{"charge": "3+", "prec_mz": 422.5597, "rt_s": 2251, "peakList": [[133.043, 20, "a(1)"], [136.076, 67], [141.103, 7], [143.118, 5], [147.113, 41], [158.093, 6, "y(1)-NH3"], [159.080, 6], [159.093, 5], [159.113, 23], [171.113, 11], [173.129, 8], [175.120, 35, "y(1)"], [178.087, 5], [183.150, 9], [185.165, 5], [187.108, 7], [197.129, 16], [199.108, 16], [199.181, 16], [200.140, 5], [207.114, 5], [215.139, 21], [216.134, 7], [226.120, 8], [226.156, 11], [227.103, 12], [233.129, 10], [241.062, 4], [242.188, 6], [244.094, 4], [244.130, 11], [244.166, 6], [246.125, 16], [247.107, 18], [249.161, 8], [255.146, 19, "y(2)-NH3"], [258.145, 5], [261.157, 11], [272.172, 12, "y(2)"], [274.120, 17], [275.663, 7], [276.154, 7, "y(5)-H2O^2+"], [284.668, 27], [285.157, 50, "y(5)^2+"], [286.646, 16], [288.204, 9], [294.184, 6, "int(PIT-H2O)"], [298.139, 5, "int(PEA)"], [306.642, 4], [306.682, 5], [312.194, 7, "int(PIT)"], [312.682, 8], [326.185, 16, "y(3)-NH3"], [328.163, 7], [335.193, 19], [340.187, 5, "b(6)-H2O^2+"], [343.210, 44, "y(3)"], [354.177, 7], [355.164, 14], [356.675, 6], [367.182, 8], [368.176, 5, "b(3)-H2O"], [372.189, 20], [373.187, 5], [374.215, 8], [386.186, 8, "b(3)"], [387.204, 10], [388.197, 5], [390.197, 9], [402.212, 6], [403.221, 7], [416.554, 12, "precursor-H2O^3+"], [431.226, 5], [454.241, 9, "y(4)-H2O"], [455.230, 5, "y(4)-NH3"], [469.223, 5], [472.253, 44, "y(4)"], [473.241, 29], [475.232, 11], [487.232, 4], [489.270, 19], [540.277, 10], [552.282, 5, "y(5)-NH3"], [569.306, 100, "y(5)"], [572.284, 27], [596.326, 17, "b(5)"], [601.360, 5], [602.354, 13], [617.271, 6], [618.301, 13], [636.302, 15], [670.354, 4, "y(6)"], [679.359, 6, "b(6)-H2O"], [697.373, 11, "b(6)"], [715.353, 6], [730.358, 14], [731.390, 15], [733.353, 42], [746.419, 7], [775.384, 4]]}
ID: C(+57.02)PKPITPEAPR
Match probability: 99%
Alternative assignments: n/a
Chemical formula: C55H92N16O16S | Calculated mass: 1264.6598 Da | Error: -2.0 ppm

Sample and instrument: The biological material was derived from Bombyx mori. The enzyme used for digestion was trypsin. Mass spectrometer Orbitrap Exploris 480, fragmentation HCD.